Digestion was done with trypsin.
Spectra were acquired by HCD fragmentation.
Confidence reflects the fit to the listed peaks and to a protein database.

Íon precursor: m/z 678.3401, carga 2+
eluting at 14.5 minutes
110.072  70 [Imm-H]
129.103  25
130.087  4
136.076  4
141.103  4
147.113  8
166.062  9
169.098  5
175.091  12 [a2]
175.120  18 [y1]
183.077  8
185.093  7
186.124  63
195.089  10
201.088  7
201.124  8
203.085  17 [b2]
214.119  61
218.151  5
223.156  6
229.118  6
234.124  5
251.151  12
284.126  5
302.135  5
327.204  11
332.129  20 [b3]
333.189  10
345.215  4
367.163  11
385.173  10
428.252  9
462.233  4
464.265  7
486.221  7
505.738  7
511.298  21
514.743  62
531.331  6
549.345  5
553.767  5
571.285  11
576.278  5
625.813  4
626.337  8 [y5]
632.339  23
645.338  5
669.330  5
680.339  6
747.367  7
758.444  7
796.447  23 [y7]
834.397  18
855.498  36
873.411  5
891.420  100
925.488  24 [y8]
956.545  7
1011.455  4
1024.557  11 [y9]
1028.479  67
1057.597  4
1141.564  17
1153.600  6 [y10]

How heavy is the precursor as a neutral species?
Taking the proton mass 1.00728 off the m/z and then multiplying by 2 gives 1354.666 Da.

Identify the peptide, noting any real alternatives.
MAEVEGLDAHKR
Posterior probability: 0.95
Close rivals: none
Apparently also in the isolation window: NVIHGSDAVESAR, charge 2, m/z 677.84; its peaks: b2 (214.119) | b3 (327.204) | y3 (333.189) | y4 (462.233) | b4 (464.265) | y6 (632.339) | y7 (747.367) | y8 (834.397) | y9 (891.420) | y10 (1028.479) | y11 (1141.564)